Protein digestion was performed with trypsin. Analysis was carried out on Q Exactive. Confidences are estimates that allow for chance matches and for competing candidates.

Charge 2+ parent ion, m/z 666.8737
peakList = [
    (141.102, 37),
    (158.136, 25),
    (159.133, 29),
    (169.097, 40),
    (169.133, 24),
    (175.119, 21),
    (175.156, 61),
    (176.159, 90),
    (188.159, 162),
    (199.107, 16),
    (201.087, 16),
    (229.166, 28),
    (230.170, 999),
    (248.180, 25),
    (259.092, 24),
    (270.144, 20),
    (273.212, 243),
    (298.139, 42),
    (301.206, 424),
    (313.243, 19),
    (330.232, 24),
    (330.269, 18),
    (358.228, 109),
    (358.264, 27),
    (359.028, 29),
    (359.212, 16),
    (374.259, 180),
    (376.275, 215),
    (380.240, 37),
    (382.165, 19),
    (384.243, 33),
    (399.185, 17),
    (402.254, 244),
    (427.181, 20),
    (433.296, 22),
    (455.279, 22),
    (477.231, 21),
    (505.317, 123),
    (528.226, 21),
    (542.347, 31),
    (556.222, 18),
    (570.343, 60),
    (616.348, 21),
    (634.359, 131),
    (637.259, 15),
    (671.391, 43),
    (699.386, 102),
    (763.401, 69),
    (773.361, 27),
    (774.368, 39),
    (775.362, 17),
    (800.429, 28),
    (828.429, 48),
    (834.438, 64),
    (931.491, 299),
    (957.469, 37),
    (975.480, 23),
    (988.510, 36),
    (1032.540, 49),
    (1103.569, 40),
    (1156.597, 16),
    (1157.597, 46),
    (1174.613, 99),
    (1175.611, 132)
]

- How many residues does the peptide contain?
  A total of 8 residues.

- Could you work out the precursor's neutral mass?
  1331.733 Da, calculated as (m/z − 1.00728) × 2.

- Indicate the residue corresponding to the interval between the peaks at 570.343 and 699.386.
  It works out to 129.043, which fits glutamate (E) (residue mass 129.043).

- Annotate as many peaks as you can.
  376.275	y1 +K(+229.16)
505.317	y2 +E
634.359	y3 +E
763.401	y4 +E
834.438	y5 +A
931.491	y6 +P
1032.540	y7 +T
301.206	b1 +(+229.16)-A
402.254	b2 +T
570.343	b4 +PA
699.386	b5 +E
828.429	b6 +E
957.469	b7 +E
358.264	y1-18
616.348	y3-18
384.243	b2-18
273.212	a1
374.259	a2
542.347	a4
671.391	a5
800.429	a6
141.102	internal PA-28
169.097	internal PA
199.107	internal TP
201.087	internal AE
259.092	internal EE
270.144	internal TPA
298.139	internal PAE
399.185	internal TPAE
427.181	internal PAEE
556.222	internal PAEEE
230.170	intact tag

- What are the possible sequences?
  1. (+229.16)-ATPAEEEK(+229.16) (confidence 99%)